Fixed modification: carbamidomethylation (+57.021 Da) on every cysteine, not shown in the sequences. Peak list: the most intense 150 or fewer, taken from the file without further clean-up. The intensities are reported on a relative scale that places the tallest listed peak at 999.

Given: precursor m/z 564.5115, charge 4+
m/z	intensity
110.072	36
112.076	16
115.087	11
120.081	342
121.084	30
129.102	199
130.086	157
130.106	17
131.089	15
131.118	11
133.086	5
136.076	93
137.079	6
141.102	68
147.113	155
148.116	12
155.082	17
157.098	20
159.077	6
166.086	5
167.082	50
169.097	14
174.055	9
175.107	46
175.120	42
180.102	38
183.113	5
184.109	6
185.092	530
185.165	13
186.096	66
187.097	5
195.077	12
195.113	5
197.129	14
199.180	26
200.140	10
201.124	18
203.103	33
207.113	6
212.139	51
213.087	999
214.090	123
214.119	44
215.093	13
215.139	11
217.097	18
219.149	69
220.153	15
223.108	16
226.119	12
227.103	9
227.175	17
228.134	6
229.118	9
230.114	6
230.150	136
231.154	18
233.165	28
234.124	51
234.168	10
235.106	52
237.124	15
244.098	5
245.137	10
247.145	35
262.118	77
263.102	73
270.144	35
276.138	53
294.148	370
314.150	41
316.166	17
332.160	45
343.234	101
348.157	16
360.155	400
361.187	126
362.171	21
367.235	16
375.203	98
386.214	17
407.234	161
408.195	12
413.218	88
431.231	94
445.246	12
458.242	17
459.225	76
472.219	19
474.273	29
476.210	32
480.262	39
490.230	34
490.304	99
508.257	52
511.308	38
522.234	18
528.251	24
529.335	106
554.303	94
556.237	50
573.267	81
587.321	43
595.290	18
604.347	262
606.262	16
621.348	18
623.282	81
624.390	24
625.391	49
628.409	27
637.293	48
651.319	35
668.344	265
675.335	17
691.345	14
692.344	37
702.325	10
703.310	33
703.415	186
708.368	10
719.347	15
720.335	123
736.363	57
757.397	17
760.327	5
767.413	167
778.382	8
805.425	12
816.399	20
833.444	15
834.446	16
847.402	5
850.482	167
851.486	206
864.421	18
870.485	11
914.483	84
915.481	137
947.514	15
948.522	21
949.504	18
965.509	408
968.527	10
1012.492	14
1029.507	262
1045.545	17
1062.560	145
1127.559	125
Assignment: no reliable match

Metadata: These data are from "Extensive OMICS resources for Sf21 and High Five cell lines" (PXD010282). Species listed for the study: Spodoptera frugiperda and Trichoplusia ni. For digestion, trypsin was used. The peak lists were processed by MaxQuant, which moves fragments of known charge to their 1+ m/z.